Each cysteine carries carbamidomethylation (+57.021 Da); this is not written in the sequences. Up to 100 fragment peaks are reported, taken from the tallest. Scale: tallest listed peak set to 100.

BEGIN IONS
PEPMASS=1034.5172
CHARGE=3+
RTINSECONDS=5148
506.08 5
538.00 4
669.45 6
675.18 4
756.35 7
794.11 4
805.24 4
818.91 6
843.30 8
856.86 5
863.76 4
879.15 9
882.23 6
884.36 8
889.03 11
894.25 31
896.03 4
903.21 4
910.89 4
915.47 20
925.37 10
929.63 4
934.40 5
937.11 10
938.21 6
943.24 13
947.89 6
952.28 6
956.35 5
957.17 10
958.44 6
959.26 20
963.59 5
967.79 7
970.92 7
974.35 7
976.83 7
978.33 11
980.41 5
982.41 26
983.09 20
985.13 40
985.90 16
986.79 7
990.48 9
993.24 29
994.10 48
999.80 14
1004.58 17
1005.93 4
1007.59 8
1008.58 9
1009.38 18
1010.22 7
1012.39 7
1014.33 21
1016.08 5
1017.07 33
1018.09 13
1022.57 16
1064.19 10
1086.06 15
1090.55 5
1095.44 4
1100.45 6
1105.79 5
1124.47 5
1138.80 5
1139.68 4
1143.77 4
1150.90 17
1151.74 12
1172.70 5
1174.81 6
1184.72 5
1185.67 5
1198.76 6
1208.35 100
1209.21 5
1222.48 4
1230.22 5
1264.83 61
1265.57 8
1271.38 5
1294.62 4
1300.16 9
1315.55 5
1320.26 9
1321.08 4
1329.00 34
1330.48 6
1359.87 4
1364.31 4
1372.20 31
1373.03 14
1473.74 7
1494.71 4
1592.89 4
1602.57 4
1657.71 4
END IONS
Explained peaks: 963.59 [y9] | 1100.45 [y10] | 894.25 [y18(2+)] | 994.10 [y20(2+)] | 1086.06 [y22(2+)] | 1150.90 [y23(2+)] | 1208.35 [y24(2+)] | 1264.83 [y25(2+)] | 1329.00 [y26(2+)] | 1372.20 [y27(2+)] | 915.47 [y27(3+)] | 1315.55 [b13] | 985.13 [y20-H2O(2+)] | 669.45 [b7-H2O]
Hits:
- GVTTSQLDELAAETAAALTASHPDYASLAAR	fairly confident
Modifications: none; Chemical formula: C132H213N37O49; Calculated mass: 3100.5313 Da; Precursor mass error: -0.5 ppm; Bonds covered: 10 of 30; Stretches of unproven order: G1-T4, L10-A11, A12-E13, T14-S21, P23-R31

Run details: Proteins were cut into peptides with trypsin. Fragmented by CID. Fragments were measured at unit resolution, so match them within 0.5 m/z.